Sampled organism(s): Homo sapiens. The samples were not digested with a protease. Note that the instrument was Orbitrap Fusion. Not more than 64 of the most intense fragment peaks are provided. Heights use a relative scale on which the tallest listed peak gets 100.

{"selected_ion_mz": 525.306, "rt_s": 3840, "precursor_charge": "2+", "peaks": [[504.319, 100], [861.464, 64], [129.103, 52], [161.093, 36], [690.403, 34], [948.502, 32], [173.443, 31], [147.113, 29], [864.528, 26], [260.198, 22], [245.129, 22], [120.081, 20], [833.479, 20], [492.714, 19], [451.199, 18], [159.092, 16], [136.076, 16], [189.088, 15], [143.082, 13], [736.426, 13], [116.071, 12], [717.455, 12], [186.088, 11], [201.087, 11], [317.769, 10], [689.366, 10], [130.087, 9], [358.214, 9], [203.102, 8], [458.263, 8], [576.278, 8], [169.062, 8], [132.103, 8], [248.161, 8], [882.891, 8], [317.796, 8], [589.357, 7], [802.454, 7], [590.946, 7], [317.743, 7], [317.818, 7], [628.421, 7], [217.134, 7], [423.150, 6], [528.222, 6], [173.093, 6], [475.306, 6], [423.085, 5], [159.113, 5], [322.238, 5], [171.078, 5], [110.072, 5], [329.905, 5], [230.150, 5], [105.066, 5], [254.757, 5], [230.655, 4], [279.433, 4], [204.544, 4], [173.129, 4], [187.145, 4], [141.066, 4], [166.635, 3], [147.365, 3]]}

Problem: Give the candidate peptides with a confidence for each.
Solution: GQFKDIITK, very high

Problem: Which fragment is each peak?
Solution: 120.081 [immonium F], 129.103 [y1-H2O], 130.087 [y1-NH3], 147.113 [y1], 169.062 [b2-NH3], 186.088 [b2], 230.150 [y2-H2O], 248.161 [y2], 576.278 [b5], 589.357 [y5], 689.366 [b6], 717.455 [y6], 802.454 [b7], 864.528 [y7]